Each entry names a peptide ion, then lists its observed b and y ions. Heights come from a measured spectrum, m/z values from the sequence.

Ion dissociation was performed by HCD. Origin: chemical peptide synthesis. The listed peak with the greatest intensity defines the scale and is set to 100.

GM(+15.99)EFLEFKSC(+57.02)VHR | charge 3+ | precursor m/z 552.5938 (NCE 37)
175.119 63 y1
205.064 23 b2
286.142 4 y4++
312.178 16 y2
334.107 7 b3
393.706 8 y6++
411.246 11 y3
467.240 21 y7++
531.761 8 y8++
571.277 22 y4
588.303 17 y9++
623.268 3 b10++
658.309 100 y5
661.837 13 y10++
726.359 10 y11++
786.404 46 y6
933.472 32 y7
1062.515 23 y8
1175.599 8 y9

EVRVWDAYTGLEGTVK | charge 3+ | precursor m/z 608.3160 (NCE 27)
147.113 10 y1
229.118 12 b2
246.181 4 y2
347.229 2 y3
393.201 4 b6++
402.727 21 y8++
404.250 13 y4
428.719 10 b7++
484.258 6 y9++
510.251 8 b8++
533.293 25 y5
560.775 13 b9++
589.285 6 b10++
645.828 12 b11++
646.377 21 y6
670.367 6 b5
703.398 100 y7
785.394 33 b6
797.915 2 y14++
804.446 88 y8
856.431 77 b7
967.509 13 y9
1019.495 31 b8
1038.547 2 y10
1177.564 6 b10

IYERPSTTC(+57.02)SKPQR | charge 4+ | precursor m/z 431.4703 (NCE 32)
175.119 12 y1
200.619 5 y3++
264.666 3 y4++
277.155 2 b2
303.178 3 y2
308.182 2 y5++
387.861 1 y10+++
388.198 9 y6++
400.230 92 y3
438.721 5 y7++
439.895 8 y11+++
482.909 35 y12+++
489.245 2 y8++
516.921 1 b13+++
528.325 13 y4
532.761 2 y9++
537.263 100 y13+++
581.288 9 y10++
615.357 28 y5
659.338 3 y11++
723.860 5 y12++
775.388 15 y6
876.436 3 y7

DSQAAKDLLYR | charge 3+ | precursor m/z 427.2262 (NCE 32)
175.119 36 y1
203.066 14 b2
331.125 3 b3
338.182 68 y2
402.162 7 b4
404.240 23 y6++
439.758 18 y7++
451.266 63 y3
475.277 29 y8++
539.306 2 y9++
564.350 45 y4
582.822 5 y10++
679.377 100 y5
716.321 15 b7
807.472 21 y6
829.405 3 b8
878.509 19 y7
949.547 5 y8

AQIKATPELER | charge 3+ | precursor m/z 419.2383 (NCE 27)
175.119 19 y1
200.103 54 b2
209.126 4 y3++
304.162 21 y2
307.187 3 b6++
322.174 100 y5++
355.713 2 b7++
372.698 3 y6++
408.217 7 y7++
417.246 71 y3
420.235 1 b8++
441.282 3 b4
472.264 28 y8++
512.319 13 b5
528.806 34 y9++
546.288 51 y4
592.835 5 y10++
613.367 35 b6
643.341 88 y5
744.389 19 y6
815.426 57 y7
839.462 4 b8
943.521 4 y8

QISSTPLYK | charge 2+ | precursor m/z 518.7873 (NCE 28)
147.113 14 y1
242.150 8 b2
310.176 19 y2
329.182 1 b3
398.216 5 y7++
423.260 2 y3
520.313 52 y4
621.361 21 y5
708.393 25 y6
795.425 100 y7
890.462 1 b8
908.509 6 y8

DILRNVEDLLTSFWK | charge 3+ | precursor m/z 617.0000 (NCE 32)
147.113 11 y1
229.118 29 b2
306.677 2 b5++
333.192 37 y2
334.674 3 y5++
356.211 4 b6++
391.216 3 y6++
420.732 4 b7++
478.246 14 b8++
480.261 17 y3
498.303 5 b4
534.788 5 b9++
567.293 35 y4
612.346 31 b5
641.854 4 b11++
668.340 100 y5
711.415 24 b6
754.399 4 y12++
781.424 50 y6
810.941 31 y13++
840.457 17 b7
894.508 9 y7
955.484 92 b8
1009.535 18 y8
1068.568 41 b9
1138.578 4 y9
1181.652 3 b10